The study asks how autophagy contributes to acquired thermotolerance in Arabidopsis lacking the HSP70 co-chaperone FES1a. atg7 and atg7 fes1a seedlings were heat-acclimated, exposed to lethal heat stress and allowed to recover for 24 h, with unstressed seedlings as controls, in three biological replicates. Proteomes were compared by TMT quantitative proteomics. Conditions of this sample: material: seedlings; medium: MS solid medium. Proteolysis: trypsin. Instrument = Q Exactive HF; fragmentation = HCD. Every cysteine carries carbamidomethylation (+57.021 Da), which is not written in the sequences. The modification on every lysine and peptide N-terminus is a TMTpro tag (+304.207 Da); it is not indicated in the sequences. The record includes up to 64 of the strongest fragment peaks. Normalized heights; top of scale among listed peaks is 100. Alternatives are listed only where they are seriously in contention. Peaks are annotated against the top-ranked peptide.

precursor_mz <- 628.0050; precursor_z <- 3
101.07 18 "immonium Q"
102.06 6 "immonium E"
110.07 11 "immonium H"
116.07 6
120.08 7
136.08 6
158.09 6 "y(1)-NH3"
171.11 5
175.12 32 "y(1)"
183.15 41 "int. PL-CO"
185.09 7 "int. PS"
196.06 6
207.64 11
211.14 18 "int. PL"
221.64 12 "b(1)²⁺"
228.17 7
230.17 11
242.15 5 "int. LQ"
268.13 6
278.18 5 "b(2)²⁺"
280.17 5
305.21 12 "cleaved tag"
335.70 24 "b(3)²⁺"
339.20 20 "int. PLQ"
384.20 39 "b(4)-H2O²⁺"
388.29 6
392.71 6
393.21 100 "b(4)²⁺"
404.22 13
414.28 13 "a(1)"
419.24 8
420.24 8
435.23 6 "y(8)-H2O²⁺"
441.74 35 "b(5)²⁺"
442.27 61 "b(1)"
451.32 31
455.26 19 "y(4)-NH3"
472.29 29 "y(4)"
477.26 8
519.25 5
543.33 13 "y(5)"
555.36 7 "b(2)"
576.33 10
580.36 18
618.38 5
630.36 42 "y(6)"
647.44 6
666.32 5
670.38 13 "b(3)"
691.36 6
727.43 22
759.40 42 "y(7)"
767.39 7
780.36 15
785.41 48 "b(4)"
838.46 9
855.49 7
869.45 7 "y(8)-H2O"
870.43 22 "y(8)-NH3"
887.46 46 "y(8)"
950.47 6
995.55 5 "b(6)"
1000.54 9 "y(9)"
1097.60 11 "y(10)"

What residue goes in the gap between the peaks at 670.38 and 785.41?
The difference is 115.03, which corresponds to aspartate (D), residue mass 115.03.

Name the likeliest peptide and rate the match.
HIDDPLQESAPSIR (high)

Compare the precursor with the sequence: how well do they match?
Error in ppm: +0.8 (calculated m/z 628.0045).

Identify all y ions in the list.
y1, y4, y5, y6, y7, y8, y9 and y10.

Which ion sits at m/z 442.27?
m/z 442.27, ion b(1), the first residue (H), charge 1+.

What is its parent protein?
Transcription elongation factor SPT6 homolog (SPT6, A8MS85), residues 1409 to 1422; number of other genes with the same peptide: 4.